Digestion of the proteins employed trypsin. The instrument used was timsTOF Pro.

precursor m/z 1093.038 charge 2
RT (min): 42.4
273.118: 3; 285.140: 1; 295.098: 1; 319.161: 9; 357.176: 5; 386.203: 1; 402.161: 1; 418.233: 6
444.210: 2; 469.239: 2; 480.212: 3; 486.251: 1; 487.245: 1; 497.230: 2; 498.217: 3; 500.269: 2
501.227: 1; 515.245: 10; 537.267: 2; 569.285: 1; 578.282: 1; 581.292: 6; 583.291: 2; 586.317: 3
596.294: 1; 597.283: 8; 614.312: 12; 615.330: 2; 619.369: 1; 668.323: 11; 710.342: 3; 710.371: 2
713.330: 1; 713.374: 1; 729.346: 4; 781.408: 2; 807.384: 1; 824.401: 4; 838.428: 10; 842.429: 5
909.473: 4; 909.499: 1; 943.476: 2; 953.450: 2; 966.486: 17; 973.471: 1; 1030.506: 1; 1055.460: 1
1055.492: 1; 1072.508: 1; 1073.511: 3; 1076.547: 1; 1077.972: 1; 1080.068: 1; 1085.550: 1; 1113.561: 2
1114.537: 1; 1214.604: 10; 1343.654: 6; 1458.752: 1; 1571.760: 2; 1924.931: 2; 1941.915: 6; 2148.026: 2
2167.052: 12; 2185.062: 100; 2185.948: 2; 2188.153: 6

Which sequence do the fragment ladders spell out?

The precursor has m/z 1093.038 and charge 2+, which gives a neutral mass of 2184.061 Da.

The y-ion series, read from the C-terminus, with a start of 19.018 (water plus a proton):
y ion 319.161: +300.143 = unidentified residues
y ion 418.233: +99.072 = V
y ion 581.292: +163.059 = Y
y ion 668.323: +87.031 = S
y ion 781.408: +113.085 = L/I
y ion 838.428: +57.020 = G
y ion 909.473: +71.045 = A
y ion 966.486: +57.013 = G
y ion 1113.561: +147.075 = F
y ion 1214.604: +101.043 = T
y ion 1343.654: +129.050 = E
y ion 1571.760: +228.106 = maybe D + L/I, or E + V, or M + P; order not shown
From the end of the y ladder to the whole peptide (MH+): 613.31 = unidentified residues

b ladder from the N-terminus, baseline proton = 1.007:
b ion 357.176: +356.169 = unidentified residues
b ion 444.210: +87.034 = S
b ion 515.245: +71.035 = A
b ion 614.312: +99.067 = V
b ion 729.346: +115.034 = D
b ion 842.429: +113.083 = L/I
b ion 1072.508: +230.079 = maybe E + T; order not shown

What the steps support is <356.169>SAVDLETFGAGLSYV<300.143>; they leave the rest open. Any L could be I.

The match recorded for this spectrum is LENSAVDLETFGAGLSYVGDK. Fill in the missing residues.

Gap 356.169 -> LEN (356.170)
Gap 300.143 -> GDK (300.143)
Calculated mass 2184.059 Da; observed 2184.061 Da.

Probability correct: 99%
Fragment annotation: 273.118 [int. NSA], 319.161 [y3], 357.176 [b3], 402.161 [int. ENSA], 418.233 [y4], 444.210 [b4], 497.230 [b5-H2O], 498.217 [b5-NH3], 515.245 [b5], 581.292 [y5], 586.317 [a6], 596.294 [b6-H2O], 597.283 [b6-NH3], 614.312 [b6], 668.323 [y6], 729.346 [b7], 781.408 [y7], 838.428 [y8], 842.429 [b8], 909.473 [y9], 953.450 [b9-H2O], 966.486 [y10], 1055.492 [b10-NH3], 1072.508 [b10], 1113.561 [y11], 1214.604 [y12], 1343.654 [y13], 1571.760 [y15], 1924.931 [y19-H2O], 2185.062 [precursor]